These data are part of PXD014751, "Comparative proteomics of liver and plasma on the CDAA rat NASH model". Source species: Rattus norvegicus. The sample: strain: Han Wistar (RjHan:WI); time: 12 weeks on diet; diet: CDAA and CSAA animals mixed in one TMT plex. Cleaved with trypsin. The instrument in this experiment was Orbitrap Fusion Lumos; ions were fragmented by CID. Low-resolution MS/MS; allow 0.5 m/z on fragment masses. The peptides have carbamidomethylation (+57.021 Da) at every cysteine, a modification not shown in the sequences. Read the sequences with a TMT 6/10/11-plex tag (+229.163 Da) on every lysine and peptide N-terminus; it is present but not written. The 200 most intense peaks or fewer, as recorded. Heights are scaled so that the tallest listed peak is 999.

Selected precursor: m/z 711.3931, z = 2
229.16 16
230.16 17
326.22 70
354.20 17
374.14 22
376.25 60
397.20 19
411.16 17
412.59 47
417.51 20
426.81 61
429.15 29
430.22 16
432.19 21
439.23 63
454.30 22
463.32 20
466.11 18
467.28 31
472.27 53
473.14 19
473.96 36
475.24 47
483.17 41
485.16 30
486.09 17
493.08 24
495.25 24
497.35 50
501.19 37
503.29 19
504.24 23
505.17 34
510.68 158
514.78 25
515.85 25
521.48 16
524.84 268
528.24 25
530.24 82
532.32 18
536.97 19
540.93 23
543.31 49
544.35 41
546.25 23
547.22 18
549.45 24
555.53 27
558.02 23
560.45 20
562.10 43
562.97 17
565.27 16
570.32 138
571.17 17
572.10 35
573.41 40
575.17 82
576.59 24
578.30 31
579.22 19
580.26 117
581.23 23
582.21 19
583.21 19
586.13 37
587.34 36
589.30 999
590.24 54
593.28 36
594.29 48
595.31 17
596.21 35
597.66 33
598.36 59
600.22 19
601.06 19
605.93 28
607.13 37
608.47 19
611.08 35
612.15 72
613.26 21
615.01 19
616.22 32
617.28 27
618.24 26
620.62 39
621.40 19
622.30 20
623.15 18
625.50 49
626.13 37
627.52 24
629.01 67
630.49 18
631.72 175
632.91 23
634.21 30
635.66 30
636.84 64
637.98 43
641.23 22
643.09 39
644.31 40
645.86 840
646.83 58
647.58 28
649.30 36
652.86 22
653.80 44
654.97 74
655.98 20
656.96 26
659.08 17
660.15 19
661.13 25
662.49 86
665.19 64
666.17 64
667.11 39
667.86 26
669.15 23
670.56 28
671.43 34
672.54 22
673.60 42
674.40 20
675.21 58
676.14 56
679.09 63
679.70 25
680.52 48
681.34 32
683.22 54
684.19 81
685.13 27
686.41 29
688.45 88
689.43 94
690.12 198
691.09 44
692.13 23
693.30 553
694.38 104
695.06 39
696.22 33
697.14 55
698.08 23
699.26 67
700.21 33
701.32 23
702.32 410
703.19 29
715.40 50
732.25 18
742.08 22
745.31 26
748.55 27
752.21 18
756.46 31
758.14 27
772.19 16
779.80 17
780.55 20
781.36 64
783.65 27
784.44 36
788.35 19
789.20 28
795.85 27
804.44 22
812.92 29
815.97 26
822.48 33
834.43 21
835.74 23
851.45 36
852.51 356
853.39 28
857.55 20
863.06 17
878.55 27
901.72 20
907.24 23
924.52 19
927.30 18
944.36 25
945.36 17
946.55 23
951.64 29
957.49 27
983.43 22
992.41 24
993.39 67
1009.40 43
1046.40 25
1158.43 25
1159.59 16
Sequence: LEAGDHPVELL, probability 99%
Explained intensity: 33%
Cleavages seen: 8 of 10
Protein's organism: Rattus norvegicus
Observed mass: 1420.772 Da
Cleavage: one end was not made by the enzyme
Order not shown by the fragments: L1-E2, P7-V8
Peak assignments: 374.14 (y3), 570.32 (y5), 822.48 (y7), 472.27 (b2), 543.31 (b3), 715.40 (b5), 852.51 (b6), 524.84 (b8^2), 589.30 (b9^2), 645.86 (b10^2), 689.43 (y6-H2O), 454.30 (b2-H2O), 580.26 (b9-H2O^2), 702.32 (precursor-H2O^2), 473.14 (b2 13C), 571.17 (y5 13C), 853.39 (b6 13C)